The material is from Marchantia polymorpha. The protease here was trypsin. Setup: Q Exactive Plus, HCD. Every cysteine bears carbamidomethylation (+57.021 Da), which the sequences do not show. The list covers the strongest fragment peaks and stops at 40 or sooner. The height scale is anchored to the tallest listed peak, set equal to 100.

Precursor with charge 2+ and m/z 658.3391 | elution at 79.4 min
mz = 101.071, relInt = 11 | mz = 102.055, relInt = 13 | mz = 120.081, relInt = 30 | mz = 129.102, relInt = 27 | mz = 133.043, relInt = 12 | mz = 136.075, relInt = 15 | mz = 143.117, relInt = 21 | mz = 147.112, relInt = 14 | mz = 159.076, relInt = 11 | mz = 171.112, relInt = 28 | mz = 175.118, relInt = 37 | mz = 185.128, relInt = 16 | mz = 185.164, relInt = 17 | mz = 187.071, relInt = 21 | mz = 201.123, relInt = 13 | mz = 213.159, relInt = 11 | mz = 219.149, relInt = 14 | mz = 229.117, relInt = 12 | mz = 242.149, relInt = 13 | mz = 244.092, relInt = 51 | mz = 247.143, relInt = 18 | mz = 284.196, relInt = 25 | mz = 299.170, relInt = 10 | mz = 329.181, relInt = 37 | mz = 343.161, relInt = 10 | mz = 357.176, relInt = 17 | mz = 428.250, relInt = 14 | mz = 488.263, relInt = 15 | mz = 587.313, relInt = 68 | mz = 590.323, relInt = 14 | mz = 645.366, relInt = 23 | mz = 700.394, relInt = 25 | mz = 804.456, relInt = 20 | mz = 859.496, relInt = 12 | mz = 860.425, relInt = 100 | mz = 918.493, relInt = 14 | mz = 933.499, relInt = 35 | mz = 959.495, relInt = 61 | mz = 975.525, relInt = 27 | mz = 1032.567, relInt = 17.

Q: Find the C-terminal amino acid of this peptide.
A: Arginine [R].

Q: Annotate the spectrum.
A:
| m/z | ion |
|---|---|
| 175.118 | y(1) |
| 587.313 | y(5) |
| 700.394 | y(6) |
| 860.425 | y(7) |
| 959.495 | y(8) |
| 187.071 | b(2) |
| 244.092 | b(3) |
| 357.176 | b(4) |
| 159.076 | a(2) |
| 329.181 | a(4) |
| 185.164 | LV-CO internal |
| 201.123 | SL internal |
| 213.159 | LV internal |
| 229.117 | LD internal |
| 102.055 | E immonium |
| 133.043 | C(cam) immonium |

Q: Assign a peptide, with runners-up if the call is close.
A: GEGLVCLPSLDR, secure
Probable second peptide in the scan: VALVETLSSQIR/2 at m/z 658.38, with b(2) 171.112, b(3) 284.196, y(5) 590.323, y(7) 804.456, y(8) 933.499, y(9) 1032.567